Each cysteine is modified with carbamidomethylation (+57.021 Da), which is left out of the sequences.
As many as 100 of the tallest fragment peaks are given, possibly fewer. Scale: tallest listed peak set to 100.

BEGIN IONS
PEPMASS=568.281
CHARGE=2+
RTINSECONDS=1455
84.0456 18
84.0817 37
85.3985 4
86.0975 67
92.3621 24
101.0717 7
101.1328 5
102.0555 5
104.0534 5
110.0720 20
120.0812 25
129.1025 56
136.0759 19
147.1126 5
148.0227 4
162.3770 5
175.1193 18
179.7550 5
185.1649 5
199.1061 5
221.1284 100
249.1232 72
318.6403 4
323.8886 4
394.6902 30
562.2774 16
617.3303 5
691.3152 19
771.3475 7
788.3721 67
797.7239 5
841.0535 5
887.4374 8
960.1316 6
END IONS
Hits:
- TFVPEQCVR: 99%
Modified residues: only the fixed ones; Chemical formula: C49H78N14O15S; Cleavages seen: 5 of 8; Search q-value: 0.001; Measured neutral mass: 1134.547 Da; Order not fixed by the main ion series: T1-F2, Q6-V8
Assigned peaks: 175.1193 = y(1) +R; 562.2774 = y(4) +QCV; 691.3152 = y(5) +E; 788.3721 = y(6) +P; 394.6902 = y(6)²⁺; 887.4374 = y(7) +V; 249.1232 = b(2) +TF; 771.3475 = y(6)-NH3; 221.1284 = a(2); 84.0456 = imm E-H2O; 101.0717 = imm Q; 102.0555 = imm E; 120.0812 = imm F

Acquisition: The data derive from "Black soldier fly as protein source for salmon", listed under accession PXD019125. The sample under study is from Salmo salar. Conditions of this sample: material: skin mucus; time: 7 weeks of feeding. The proteins underwent trypsin digestion. Mass spectrometer: Q Exactive. Fragmentation method: HCD.